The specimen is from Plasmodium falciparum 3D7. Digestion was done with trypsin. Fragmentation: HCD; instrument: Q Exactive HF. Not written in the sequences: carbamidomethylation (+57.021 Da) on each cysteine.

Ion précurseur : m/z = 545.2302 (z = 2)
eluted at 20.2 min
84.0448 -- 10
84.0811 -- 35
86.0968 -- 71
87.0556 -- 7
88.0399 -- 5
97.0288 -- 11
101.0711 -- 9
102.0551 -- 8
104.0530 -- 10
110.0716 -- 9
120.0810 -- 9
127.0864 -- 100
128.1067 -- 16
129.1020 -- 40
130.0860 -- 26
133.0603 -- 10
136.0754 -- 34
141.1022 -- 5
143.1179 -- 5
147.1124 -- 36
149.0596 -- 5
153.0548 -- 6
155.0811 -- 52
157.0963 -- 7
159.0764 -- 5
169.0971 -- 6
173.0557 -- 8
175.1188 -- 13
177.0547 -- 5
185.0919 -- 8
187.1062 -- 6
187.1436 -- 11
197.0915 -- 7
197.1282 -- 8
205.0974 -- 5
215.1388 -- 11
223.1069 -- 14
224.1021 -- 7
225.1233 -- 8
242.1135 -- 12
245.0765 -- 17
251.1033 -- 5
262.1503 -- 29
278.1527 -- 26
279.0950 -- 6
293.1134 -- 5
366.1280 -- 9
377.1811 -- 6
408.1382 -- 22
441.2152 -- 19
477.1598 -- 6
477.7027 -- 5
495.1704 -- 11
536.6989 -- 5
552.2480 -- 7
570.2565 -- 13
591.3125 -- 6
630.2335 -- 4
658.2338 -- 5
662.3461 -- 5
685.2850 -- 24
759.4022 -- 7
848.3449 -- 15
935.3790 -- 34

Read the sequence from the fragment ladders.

Precursor at m/z 545.2302 and 2+, hence neutral mass 1088.446 Da.

Start at 19.018 (water plus a proton) and follow the y series from the C-terminus:
y1 147.1124: +128.0946 = K
y2 278.1527: +131.0403 = M
y3 441.2152: +163.0625 = Y
y4 570.2565: +129.0413 = E
y5 685.2850: +115.0285 = D
y6 848.3449: +163.0599 = Y
y7 935.3790: +87.0341 = S
Step from the final y ion to the whole peptide (MH+): 154.07 = a mass that would fit G + P

Here is the b series, read from the N-terminus and starting from a proton (1.007):
b2 155.0811: +154.0738 = a mass that would fit G + P
b3 242.1135: +87.0324 = S

Putting the steps together: [gap 154.0738]SYDEYMK. This is not a full sequence.

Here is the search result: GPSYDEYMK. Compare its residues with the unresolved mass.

GP accounts for the 154.0738 gap (calc. 154.074).
Calculated mass 1088.448 Da; observed 1088.446 Da.

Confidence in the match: near certain, 99%
Fragment assignments: immonium E-H2O = 84.0448; immonium K-NH3 = 84.0811; immonium D = 88.0399; immonium E = 102.0551; immonium M = 104.0530; a2 = 127.0864; y1-H2O = 129.1020; y1-NH3 = 130.0860; immonium Y = 136.0754; y1 = 147.1124; b2 = 155.0811; PS-CO internal = 157.0963; PS internal = 185.0919; SY-CO internal = 223.1069; b3-H2O = 224.1021; b3 = 242.1135; DE internal = 245.0765; SY internal = 251.1033; y2 = 278.1527; YD internal = 279.0950; EY internal = 293.1134; SYD internal = 366.1280; YDE internal = 408.1382; y3 = 441.2152; SYDE internal = 495.1704; y4-H2O = 552.2480; y4 = 570.2565; y5 = 685.2850; y6 = 848.3449; y7 = 935.3790